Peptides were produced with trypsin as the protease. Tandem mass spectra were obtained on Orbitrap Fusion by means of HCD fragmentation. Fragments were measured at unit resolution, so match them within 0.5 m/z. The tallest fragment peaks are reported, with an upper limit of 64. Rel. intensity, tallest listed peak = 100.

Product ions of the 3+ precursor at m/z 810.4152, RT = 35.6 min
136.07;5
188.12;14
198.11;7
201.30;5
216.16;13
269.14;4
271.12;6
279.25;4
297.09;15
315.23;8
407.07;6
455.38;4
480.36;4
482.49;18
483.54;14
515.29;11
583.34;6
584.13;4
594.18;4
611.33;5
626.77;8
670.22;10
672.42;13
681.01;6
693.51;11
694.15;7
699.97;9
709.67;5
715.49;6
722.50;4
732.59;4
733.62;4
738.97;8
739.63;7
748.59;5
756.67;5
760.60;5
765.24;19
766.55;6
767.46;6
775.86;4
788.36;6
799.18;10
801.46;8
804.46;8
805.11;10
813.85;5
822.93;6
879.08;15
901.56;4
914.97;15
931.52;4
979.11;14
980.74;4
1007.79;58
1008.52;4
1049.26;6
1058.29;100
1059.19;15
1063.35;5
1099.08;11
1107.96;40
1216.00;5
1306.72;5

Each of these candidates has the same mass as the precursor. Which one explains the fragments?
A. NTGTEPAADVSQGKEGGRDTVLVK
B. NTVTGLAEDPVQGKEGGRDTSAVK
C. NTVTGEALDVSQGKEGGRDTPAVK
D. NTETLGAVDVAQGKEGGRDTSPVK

Candidate C, NTVTGEALDVSQGKEGGRDTPAVK.

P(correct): 0.99
What each peak is: 515.29 [y5], 715.49 [y14++], 879.08 [y17++], 914.97 [y18++], 979.11 [y19++], 1007.79 [y20++], 1058.29 [y21++], 1107.96 [y22++], 738.97 [y22+++], 216.16 [b2], 315.23 [b3], 901.56 [b9], 1008.52 [b20++], 198.11 [b2-H2O], 297.09 [b3-H2O], 455.38 [b5-H2O], 188.12 [a2], 765.24 [y15++ or b15++]